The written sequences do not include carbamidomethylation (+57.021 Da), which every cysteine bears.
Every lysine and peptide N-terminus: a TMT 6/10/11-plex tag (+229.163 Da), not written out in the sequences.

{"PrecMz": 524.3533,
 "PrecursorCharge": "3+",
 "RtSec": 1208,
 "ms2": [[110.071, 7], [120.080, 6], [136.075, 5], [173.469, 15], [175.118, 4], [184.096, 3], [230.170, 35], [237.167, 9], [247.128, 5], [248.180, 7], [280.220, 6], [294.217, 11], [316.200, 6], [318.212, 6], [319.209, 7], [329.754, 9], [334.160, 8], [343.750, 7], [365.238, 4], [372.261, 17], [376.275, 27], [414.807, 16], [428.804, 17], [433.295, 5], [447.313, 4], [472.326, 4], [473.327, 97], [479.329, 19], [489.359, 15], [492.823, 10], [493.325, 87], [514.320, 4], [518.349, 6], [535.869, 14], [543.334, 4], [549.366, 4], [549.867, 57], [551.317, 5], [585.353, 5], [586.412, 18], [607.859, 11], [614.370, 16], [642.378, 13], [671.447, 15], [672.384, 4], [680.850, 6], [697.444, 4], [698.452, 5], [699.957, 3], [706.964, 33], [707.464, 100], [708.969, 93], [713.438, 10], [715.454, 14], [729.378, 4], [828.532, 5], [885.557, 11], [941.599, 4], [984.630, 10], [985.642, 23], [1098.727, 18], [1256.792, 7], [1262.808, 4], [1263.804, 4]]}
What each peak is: 376.28 y1+, 473.33 y2+, 237.17 y2++, 586.41 y3+, 715.45 y4+, 828.53 y5+, 885.56 y6+, 984.63 y7+, 294.22 b1++, 343.75 b2++, 372.26 b3++, 428.80 b4++, 985.64 b5+, 493.33 b5++, 1098.73 b6+, 549.87 b6++, 697.44 y4-H2O+, 518.35 precursor-H2O+++, 230.17 intact tag
Candidates:
* KVGLELPK 0.99
PTMs: only the fixed ones
Error: -2.9 ppm
Intensity explained: 47%
Backbone bonds with an ion: 7 of 7
Order not shown by the fragments: none

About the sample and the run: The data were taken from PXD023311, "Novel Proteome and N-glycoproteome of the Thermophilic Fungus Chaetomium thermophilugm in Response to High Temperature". In terms of species, the sample is from Thermochaetoides thermophila. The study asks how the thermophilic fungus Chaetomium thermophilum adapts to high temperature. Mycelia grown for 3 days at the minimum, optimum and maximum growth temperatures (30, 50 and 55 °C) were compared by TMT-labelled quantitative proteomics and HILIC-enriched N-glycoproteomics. Protease: trypsin. Fragmentation was carried out by HCD, with Q Exactive Plus as the instrument.